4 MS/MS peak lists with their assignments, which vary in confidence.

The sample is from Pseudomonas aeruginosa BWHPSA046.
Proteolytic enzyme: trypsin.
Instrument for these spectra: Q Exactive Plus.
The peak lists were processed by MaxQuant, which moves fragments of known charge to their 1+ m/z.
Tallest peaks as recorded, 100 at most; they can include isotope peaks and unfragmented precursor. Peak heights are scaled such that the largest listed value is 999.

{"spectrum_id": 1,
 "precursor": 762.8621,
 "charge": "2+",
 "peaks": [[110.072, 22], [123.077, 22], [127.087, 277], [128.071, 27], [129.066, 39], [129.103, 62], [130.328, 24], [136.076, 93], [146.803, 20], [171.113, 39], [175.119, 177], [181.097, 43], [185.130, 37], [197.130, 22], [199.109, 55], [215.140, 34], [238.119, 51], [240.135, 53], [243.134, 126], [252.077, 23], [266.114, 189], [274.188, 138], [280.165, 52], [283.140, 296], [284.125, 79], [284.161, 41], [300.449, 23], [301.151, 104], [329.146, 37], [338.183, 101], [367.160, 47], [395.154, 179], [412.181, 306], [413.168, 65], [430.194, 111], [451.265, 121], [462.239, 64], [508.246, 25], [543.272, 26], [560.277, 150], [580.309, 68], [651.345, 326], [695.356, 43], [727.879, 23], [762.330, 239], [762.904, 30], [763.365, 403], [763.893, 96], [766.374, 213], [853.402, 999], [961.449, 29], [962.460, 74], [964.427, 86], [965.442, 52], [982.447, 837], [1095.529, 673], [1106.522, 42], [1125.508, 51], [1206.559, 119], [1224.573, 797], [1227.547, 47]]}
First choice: EK[Carbamyl]ELESDAELYR
Conf.: 85%
Modifications: carbamylation on K2 | Calculated monoisotopic mass: 1523.7104 Da | Taxon: Pseudomonas aeruginosa
Fragment assignments:
| m/z | ion |
|---|---|
| 136.076 | imm(Y) |
| 175.119 | y(1) |
| 215.140 | int(EL-CO) |
| 243.134 | int(EL) |
| 283.140 | b(2)-H2O |
| 284.125 | b(2)-NH3 |
| 301.151 | b(2) |
| 338.183 | y(2) |
| 412.181 | b(3)-H2O |
| 413.168 | b(3)-NH3 |
| 430.194 | b(3) |
| 451.265 | y(3) |
| 543.272 | b(4) |
| 580.309 | y(4) |
| 651.345 | y(5) |
| 766.374 | y(6) |
| 853.402 | y(7) |
| 964.427 | y(8)-H2O |
| 982.447 | y(8) |
| 1095.529 | y(9) |
| 1206.559 | y(10)-H2O |
| 1224.573 | y(10) |

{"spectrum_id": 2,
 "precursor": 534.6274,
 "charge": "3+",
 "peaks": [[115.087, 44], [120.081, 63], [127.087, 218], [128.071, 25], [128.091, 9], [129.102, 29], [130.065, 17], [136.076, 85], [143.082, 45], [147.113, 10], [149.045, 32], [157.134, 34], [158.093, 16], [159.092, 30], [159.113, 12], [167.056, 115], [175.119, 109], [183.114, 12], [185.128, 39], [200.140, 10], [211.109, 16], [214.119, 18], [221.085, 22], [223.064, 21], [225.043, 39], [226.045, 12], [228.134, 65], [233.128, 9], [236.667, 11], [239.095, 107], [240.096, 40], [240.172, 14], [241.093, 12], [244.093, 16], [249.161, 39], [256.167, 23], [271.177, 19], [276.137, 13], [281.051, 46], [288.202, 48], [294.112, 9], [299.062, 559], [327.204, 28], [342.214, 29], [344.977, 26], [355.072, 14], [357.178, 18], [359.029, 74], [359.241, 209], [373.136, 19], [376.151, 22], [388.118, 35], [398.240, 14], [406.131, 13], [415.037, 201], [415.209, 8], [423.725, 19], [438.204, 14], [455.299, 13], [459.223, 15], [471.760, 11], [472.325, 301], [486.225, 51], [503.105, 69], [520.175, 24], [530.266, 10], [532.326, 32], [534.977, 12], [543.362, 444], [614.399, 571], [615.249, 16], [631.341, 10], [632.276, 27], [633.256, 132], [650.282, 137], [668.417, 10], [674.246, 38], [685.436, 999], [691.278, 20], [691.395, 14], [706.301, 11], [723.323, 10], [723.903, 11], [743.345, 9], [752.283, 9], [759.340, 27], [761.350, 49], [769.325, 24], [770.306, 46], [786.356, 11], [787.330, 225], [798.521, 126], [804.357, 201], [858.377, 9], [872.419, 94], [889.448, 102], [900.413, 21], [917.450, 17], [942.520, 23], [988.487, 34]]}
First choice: INEEM[Oxidation]K[Carbamyl]IAAALALR
Conf.: 90%
Modifications: oxidation on M5 and carbamylation on K6 | Calculated monoisotopic mass: 1600.8607 Da
Fragment assignments:
| m/z | ion |
|---|---|
| 115.087 | int(AA-CO) |
| 143.082 | int(AA) |
| 157.134 | int(IA-CO) |
| 158.093 | y(1)-NH3 |
| 175.119 | y(1) |
| 185.128 | int(IA) |
| 200.140 | a(2) |
| 211.109 | b(2)-NH3 |
| 214.119 | int(AAA) |
| 228.134 | b(2) |
| 236.667 | y(4)++ |
| 244.093 | int(NE) |
| 256.167 | int(IAA) |
| 271.177 | y(2)-NH3 |
| 288.202 | y(2) |
| 327.204 | int(IAAA) |
| 342.214 | y(3)-NH3 |
| 357.178 | b(3) |
| 359.241 | y(3) |
| 373.136 | int(NEE) |
| 388.118 | int(EEM[Oxidation]-H2O) |
| 406.131 | int(EEM[Oxidation]) |
| 455.299 | y(4)-NH3 |
| 459.223 | b(7)++ |
| 472.325 | y(4) |
| 486.225 | b(4) |
| 520.175 | int(NEEM[Oxidation]) |
| 530.266 | b(9)++ |
| 543.362 | y(5) |
| 614.399 | y(6) |
| 615.249 | b(5)-H2O |
| 633.256 | b(5) |
| 685.436 | y(7) |
| 787.330 | b(6)-NH3 |
| 798.521 | y(8) |
| 804.357 | b(6) |
| 900.413 | b(7)-NH3 |
| 988.487 | b(8) |

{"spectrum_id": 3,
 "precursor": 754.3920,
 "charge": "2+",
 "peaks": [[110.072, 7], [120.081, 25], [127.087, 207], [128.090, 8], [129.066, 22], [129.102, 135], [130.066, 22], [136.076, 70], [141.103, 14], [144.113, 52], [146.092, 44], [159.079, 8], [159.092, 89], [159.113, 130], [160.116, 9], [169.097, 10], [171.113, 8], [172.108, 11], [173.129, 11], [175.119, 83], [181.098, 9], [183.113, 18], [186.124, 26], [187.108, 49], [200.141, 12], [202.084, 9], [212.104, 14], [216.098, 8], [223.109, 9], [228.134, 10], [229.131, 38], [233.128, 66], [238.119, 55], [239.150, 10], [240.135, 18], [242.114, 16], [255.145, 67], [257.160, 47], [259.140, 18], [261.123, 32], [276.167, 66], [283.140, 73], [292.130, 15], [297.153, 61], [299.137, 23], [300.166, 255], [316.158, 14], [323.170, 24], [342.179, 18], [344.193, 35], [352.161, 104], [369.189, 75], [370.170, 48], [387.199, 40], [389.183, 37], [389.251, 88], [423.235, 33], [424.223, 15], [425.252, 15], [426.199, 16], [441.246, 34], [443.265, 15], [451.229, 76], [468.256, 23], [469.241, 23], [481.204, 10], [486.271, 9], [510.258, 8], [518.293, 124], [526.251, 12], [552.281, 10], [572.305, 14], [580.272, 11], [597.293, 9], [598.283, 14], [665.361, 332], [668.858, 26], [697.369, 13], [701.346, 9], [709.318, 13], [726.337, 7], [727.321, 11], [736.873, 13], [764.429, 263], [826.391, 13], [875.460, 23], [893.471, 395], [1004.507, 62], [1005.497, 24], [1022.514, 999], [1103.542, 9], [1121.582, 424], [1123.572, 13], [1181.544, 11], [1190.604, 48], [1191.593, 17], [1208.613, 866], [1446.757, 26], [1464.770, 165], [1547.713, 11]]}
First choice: [Carbamyl]-AGKSVEEVFELTR
Conf.: 45%
Not ruled out: AGK[Carbamyl]SVEEVFELTR 40%
Too few site-determining ions to place the modification firmly.
Taxon: Pseudomonas aeruginosa
Fragment assignments, assuming the first:
| m/z | ion |
|---|---|
| 120.081 | imm(F) |
| 159.113 | int(SV-CO) |
| 160.116 | int(SV-CO) iso1 |
| 169.097 | int(SV-H2O) |
| 175.119 | y(1) |
| 186.124 | int(GK) |
| 187.108 | int(SV) |
| 259.140 | y(2)-NH3 |
| 276.167 | y(2) |
| 283.140 | b(3)-NH3 |
| 300.166 | b(3) |
| 369.189 | b(4)-H2O |
| 370.170 | b(4)-NH3 |
| 387.199 | b(4) |
| 389.251 | y(3) |
| 468.256 | b(5)-H2O |
| 469.241 | b(5)-NH3 |
| 486.271 | b(5) |
| 518.293 | y(4) |
| 597.293 | b(6)-H2O |
| 598.283 | b(6)-NH3 |
| 665.361 | y(5) |
| 668.858 | y(11)++ |
| 697.369 | y(12)++ |
| 726.337 | b(7)-H2O |
| 727.321 | b(7)-NH3 |
| 764.429 | y(6) |
| 826.391 | b(8)-NH3 |
| 875.460 | y(7)-H2O |
| 893.471 | y(7) |
| 1004.507 | y(8)-H2O |
| 1005.497 | y(8)-NH3 |
| 1022.514 | y(8) |
| 1121.582 | y(9) |
| 1190.604 | y(10)-H2O |
| 1191.593 | y(10)-NH3 |
| 1208.613 | y(10) |

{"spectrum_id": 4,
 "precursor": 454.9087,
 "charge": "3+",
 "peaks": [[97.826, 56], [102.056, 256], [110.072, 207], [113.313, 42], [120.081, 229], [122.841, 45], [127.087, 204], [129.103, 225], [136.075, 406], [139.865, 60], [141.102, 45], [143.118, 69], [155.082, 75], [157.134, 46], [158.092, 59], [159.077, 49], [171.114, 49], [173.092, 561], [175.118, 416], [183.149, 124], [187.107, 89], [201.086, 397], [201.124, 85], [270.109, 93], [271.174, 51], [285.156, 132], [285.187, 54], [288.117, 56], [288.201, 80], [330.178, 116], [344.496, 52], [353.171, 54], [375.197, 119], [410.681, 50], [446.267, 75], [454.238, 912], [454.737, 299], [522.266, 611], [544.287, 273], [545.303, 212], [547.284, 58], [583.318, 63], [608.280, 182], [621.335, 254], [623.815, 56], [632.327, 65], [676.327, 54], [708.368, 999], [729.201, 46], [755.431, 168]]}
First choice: VAGH[Carbamidomethyl]GEPLEQLR
Conf.: 45%
Not ruled out: VAGHGE[Carbamidomethyl]PLEQLR 25%
Too few site-determining ions to place the modification firmly.
Fragment assignments, assuming the first:
| m/z | ion |
|---|---|
| 102.056 | imm(E) |
| 110.072 | imm(H) |
| 143.118 | a(2) |
| 158.092 | y(1)-NH3 |
| 171.114 | b(2) |
| 175.118 | y(1) |
| 271.174 | y(2)-NH3 |
| 288.201 | y(2) |
| 353.171 | b(7)++ |
| 545.303 | y(4) |
| 608.280 | b(6) |
| 623.815 | y(11)-NH3++ |
| 632.327 | y(11)++ |
| 755.431 | y(6) |